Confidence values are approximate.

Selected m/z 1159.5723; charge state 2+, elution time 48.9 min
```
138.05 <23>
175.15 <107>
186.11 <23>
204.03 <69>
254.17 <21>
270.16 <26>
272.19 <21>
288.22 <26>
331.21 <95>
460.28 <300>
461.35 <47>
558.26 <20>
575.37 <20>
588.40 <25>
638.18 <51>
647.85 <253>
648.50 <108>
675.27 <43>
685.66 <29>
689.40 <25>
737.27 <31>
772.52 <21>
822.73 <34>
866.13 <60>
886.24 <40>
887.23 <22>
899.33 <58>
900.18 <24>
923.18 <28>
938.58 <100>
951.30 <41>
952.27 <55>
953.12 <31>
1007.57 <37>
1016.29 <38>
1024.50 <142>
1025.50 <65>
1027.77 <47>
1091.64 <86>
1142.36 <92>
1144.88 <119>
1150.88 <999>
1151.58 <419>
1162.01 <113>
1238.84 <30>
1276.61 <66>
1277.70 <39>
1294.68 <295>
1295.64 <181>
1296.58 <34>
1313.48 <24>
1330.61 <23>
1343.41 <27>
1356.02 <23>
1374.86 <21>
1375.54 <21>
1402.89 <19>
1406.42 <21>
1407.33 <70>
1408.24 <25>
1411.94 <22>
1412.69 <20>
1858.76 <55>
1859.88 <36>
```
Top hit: SSIVSNSSFDSVPVSLHDERR
ID confidence: firm
Modifications: none; Chemical formula: C97H156N30O36; Precursor error: +0.1 ppm; Matched intensity: 58%; Bonds covered: 8 of 20; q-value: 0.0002; Source protein: Rap guanine nucleotide exchange factor 2 (Rapgef2, Q8CHG7)
Fragment matches:
```
138.05 <23> [?]
175.15 <107> [y1+ or b2+]
186.11 <23> [?]
204.03 <69> [?]
254.17 <21> [?]
270.16 <26> [b3-H2O+]
272.19 <21> [?]
288.22 <26> [b3+]
331.21 <95> [y2+]
460.28 <300> [y3+]
461.35 <47> [y3+ M+1]
558.26 <20> [y4-NH3+]
575.37 <20> [y4+]
588.40 <25> [b6+]
638.18 <51> [?]
647.85 <253> [y11++]
648.50 <108> [?]
675.27 <43> [b7+]
685.66 <29> [?]
689.40 <25> [?]
737.27 <31> [?]
772.52 <21> [?]
822.73 <34> [?]
866.13 <60> [y15++]
886.24 <40> [?]
887.23 <22> [?]
899.33 <58> [?]
900.18 <24> [?]
923.18 <28> [y16++]
938.58 <100> [?]
951.30 <41> [?]
952.27 <55> [?]
953.12 <31> [?]
1007.57 <37> [?]
1016.29 <38> [?]
1024.50 <142> [b10+]
1025.50 <65> [b10+ M+1]
1027.77 <47> [?]
1091.64 <86> [y9-NH3+]
1142.36 <92> [?]
1144.88 <119> [?]
1150.88 <999> [p-H2O++]
1151.58 <419> [?]
1162.01 <113> [?]
1238.84 <30> [?]
1276.61 <66> [y11-H2O+]
1277.70 <39> [?]
1294.68 <295> [y11+]
1295.64 <181> [y11+ M+1]
1296.58 <34> [?]
1313.48 <24> [?]
1330.61 <23> [?]
1343.41 <27> [?]
1356.02 <23> [?]
1374.86 <21> [?]
1375.54 <21> [?]
1402.89 <19> [?]
1406.42 <21> [?]
1407.33 <70> [?]
1408.24 <25> [?]
1411.94 <22> [?]
1412.69 <20> [?]
1858.76 <55> [b18+]
1859.88 <36> [b18+ M+1]
```

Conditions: Sample species: Mus musculus. Sample conditions: strain: Swiss; material: brain synaptic membrane fraction; time: postnatal day 15. Enzymatic digestion was performed using trypsin. Acquisition: HCD on Orbitrap Fusion. Expect fragment mass errors of up to 0.5 m/z.